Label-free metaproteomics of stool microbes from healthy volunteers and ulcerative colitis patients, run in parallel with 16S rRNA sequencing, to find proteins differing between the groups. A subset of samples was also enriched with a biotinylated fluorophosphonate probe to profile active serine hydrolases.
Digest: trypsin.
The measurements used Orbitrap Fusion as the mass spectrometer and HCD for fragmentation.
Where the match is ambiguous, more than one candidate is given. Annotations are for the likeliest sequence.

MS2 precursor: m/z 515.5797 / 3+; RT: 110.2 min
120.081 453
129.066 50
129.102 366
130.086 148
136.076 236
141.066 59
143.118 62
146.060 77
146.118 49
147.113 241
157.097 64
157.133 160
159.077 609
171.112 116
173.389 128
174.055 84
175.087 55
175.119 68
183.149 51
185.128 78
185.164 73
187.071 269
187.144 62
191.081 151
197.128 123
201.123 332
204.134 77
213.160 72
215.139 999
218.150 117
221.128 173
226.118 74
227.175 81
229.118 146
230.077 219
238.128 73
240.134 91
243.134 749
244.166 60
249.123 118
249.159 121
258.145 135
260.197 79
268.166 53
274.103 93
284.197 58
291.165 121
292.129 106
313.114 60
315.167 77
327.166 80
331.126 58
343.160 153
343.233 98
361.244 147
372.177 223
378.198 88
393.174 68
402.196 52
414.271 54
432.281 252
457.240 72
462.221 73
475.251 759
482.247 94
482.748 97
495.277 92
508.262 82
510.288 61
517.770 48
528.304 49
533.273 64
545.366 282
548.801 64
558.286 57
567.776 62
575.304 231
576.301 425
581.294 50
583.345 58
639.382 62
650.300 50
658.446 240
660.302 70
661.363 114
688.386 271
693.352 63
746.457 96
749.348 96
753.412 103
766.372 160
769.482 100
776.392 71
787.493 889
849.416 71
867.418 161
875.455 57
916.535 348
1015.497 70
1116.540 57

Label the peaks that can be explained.
y1	147.113
y2	204.134
y3	291.165
y4	378.198
y5	475.251
y5++	238.128
y6	576.301
y7	766.372
y8	867.418
b2	187.071
b3	274.103
b4	331.126
y1-H2O	129.102
y1-NH3	130.086
y5-H2O	457.240
y6-H2O	558.286
y7-NH3	749.348
y8-H2O	849.416
b4-H2O	313.114
b7-H2O	660.302
a2	159.077
internal GVT-H2O	240.134
internal GVT	258.145
internal ASGV	315.167
internal TW(kyn)T	393.174
imm. F	120.081

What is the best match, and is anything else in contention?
{"DASGVTFTW(kyn)TPSSGK": 0.90}

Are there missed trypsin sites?
Zero.

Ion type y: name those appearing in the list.
y1, y2, y3, y4, y5, y6, y7 and y8.

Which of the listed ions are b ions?
b2, b3 and b4.